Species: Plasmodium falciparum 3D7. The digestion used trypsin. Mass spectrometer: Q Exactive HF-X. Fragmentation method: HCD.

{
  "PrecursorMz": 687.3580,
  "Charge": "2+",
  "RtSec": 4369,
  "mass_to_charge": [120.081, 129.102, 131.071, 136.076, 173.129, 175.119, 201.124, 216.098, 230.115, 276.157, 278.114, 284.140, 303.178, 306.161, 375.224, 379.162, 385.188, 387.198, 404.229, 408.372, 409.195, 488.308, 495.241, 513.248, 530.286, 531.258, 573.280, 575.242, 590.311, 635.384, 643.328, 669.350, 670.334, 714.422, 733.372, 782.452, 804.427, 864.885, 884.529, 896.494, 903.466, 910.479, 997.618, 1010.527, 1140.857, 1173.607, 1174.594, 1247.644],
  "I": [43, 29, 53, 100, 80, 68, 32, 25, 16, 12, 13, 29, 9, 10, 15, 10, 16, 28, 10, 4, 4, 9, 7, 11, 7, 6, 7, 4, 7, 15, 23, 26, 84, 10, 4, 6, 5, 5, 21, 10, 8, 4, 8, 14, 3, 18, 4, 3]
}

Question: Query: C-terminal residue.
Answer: Lysine, K.

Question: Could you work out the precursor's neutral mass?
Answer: A neutral mass of 1372.701 Da follows from (m/z − 1.00728) × 2.

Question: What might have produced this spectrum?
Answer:
  SLYNNFFIVEK (0.99)

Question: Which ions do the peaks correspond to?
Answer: 276.157 -> y2, 375.224 -> y3, 488.308 -> y4, 635.384 -> y5, 782.452 -> y6, 896.494 -> y7, 1010.527 -> y8, 1173.607 -> y9, 201.124 -> b2, 129.102 -> y1-H2O, 575.242 -> b5-NH3, 173.129 -> a2, 120.081 -> immonium F, 136.076 -> immonium Y